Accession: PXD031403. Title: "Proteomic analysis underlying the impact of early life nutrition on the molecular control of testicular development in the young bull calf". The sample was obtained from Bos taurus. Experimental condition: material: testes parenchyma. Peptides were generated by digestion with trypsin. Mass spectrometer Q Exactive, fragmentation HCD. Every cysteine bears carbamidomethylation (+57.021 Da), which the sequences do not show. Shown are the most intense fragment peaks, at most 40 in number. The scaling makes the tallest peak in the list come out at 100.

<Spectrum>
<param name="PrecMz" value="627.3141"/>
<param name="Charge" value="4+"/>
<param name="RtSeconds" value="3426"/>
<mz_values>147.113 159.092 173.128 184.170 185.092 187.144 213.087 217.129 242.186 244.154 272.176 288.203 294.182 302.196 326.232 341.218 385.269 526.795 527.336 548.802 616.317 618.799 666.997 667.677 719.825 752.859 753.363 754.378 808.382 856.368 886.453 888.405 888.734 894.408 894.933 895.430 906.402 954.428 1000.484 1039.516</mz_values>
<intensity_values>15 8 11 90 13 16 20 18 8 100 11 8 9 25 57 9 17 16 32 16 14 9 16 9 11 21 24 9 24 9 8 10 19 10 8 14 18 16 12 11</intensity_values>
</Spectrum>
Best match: VSSAYPLGVQGSEPHDHAGSLELR [0.60]
Annotation: 753.363 (y14++ isotope); 808.382 (y15-NH3++); 752.859 (y14++); 666.997 (y19+++); 895.430 (y17++ isotope); 616.317 (y11++); 894.933 (y17++); 288.203 (y2)